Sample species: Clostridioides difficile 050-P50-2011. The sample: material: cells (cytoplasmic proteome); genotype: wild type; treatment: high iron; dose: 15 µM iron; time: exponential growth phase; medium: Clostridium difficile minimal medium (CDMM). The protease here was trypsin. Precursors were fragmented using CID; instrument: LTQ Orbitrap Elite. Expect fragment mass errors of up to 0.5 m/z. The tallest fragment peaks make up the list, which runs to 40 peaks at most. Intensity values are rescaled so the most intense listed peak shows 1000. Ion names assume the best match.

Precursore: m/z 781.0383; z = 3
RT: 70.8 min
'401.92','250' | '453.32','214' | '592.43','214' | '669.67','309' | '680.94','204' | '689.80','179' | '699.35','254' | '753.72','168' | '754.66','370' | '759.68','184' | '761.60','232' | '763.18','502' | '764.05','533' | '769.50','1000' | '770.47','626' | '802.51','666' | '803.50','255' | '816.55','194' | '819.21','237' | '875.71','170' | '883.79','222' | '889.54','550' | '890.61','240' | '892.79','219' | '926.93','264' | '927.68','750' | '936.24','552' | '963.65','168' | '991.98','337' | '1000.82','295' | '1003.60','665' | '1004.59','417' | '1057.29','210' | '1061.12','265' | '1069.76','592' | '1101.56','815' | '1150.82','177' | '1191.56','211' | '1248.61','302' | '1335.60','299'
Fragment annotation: 592.43 = y6+; 802.51 = y8+ +PL; 401.92 = y8++; 889.54 = y9+ +S; 1003.60 = y10+ +N; 1150.82 = y11+ +F; 689.80 = y13++ +NN; 763.18 = y14++ +F; 892.79 = y16++ +EE; 936.24 = y17++ +S; 1000.82 = y18++ +E; 1057.29 = y19++ +L; 816.55 = b7+; 963.65 = b8+ +F; 1191.56 = b10+ +NN; 669.67 = b11++ +F; 875.71 = b15++; 1069.76 = b19++; 680.94 = y13-H2O++; 926.93 = y17-H2O++; 453.32 = b4-H2O+; 761.60 = b13-H2O++; 819.21 = b14++ or y15-H2O++; 803.50 = y8+ isotope; 890.61 = y9+ isotope; 1004.59 = y10+ isotope
Candidates:
1) EVLESEEFNNFNSPLAM(+15.99)GLGK, confident, 99%
Mods: oxidation on M17
Monoisotopic mass: 2340.0944 Da
Error: -0.6 ppm
Bond coverage: 12 of 20
Measured neutral mass: 2340.093 Da
Order taken from the database: E1-V2, P14-L15, A16-L19, G20-K21